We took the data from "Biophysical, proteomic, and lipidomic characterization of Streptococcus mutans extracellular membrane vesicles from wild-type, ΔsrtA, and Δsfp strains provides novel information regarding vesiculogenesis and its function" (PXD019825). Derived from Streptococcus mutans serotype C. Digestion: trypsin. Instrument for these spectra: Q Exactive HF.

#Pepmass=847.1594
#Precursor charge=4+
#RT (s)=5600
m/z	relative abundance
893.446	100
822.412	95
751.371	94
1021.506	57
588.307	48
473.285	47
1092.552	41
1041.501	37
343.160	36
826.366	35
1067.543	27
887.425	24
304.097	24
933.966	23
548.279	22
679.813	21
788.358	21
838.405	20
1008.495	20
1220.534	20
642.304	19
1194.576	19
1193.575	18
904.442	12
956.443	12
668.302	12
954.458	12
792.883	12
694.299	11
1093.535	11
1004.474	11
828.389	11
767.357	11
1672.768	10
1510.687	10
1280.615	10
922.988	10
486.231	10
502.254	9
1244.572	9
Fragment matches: 473.285 -> y4; 588.307 -> y5 +D; 751.371 -> y6 +Y; 822.412 -> y7 +A; 893.446 -> y8 +A; 1021.506 -> y9 +Q; 1092.552 -> y10 +A; 1193.575 -> y11 +T; 1280.615 -> y12 +S; 1672.768 -> y15 +YDN; 788.358 -> b8; 887.425 -> b9 +V; 1244.572 -> b13; 1004.474 -> y9-NH3; 502.254 -> y9-H2O(2+); 642.304 -> b7-H2O; 1041.501 -> b11-H2O; 343.160 -> internal-DQV; 1194.576 -> y11 13C
Sequence: VMVSAGDQVTAGQQLVQYDNSTAQAAYDQAVR picked at isotope +1 (0.90)
Mods: none | Calculated mass: 3383.6052 Da | Matched intensity: 67% | Measured neutral mass: 3384.608 Da (M+1 peak) | Residues the ladder does not order: V1-Q8, T10-Q13, Q14-Q17, Y18-N20, Q29-R32